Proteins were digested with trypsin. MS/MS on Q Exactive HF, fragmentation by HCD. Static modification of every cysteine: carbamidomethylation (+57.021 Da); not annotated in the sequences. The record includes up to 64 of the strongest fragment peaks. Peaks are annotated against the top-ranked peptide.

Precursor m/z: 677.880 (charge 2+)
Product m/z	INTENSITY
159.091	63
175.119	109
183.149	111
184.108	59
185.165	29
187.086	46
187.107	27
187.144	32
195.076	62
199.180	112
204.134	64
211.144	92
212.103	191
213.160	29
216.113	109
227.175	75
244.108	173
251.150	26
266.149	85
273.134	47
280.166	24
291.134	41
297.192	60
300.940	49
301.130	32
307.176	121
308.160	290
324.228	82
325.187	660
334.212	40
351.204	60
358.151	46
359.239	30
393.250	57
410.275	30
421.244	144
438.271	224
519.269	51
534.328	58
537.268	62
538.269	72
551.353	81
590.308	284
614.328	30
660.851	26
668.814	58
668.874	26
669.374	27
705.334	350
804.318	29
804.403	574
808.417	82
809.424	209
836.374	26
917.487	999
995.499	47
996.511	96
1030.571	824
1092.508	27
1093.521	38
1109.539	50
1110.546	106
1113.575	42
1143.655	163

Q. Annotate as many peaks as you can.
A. y8+ = 917.487, y9+ = 1030.571, b3+ = 325.187, y7+ = 804.403, y6+ = 705.334, b3-NH3+ = 308.160, y5+ = 590.308, b4+ = 438.271, b2+ = 212.103, y10+ = 1143.655, b4-NH3+ = 421.244, b3-H2O+ = 307.176, II-CO internal = 199.180, PI-CO internal = 183.149, y1+ = 175.119, b9+ = 996.511, PI internal = 211.144, PII internal = 324.228, b5+ = 551.353, II internal = 227.175, b2-NH3+ = 195.076, a3+ = 297.192, a2+ = 184.108, b5-NH3+ = 534.328, y4+ = 519.269, a4+ = 410.275, y3+ = 359.239, LV internal = 213.160, LV-CO internal = 185.165, prec-H2O++ M+1 = 669.374, prec-H2O++ = 668.874

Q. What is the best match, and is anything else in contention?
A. NPIILVDACAIR - 99%